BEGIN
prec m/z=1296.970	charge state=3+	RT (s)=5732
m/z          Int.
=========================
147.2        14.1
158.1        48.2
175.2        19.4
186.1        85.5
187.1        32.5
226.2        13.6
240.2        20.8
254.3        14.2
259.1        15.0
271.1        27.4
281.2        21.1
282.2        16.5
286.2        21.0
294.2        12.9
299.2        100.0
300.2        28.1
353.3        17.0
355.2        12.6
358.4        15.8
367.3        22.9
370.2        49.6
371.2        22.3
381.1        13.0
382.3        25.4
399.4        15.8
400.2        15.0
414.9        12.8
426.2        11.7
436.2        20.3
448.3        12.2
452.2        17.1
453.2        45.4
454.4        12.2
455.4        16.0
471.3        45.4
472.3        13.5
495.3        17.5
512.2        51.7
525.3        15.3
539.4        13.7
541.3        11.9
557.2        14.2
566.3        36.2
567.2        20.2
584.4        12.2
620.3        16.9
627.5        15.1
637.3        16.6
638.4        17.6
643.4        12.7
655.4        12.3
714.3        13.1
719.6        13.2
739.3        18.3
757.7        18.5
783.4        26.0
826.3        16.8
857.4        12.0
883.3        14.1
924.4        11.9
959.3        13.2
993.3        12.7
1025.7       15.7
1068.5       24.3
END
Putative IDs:
#1 NALATLAQDQEASLGDNKPADDLLNLEGLDRDM[Oxidation]AFK	high, 90%
PTMs: oxidation on M33 | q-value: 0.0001 | Measured neutral mass: 3887.888 Da
Fragment annotation:
147.2: y(1)
158.1: a(2)
186.1: b(2)
271.1: a(3)
281.2: b(3)-H2O
294.2: y(2)
299.2: b(3)
370.2: b(4)
453.2: b(5)-H2O
454.4: b(5)-H2O iso1
471.3: b(5)
472.3: b(5) iso1
495.3: y(4)-NH3
512.2: y(4)
566.3: b(6)-H2O
584.4: b(6)
637.3: b(7)-H2O
638.4: b(7)-NH3
655.4: b(7)
783.4: y(6) or b(8)
1068.5: y(9)

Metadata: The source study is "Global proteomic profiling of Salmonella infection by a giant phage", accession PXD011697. The sample under study is from Salmonella phage SPN3US. Protein digestion was performed with trypsin. Data acquired on Orbitrap Fusion Lumos. Fragments were measured at unit resolution, so match them within 0.5 m/z.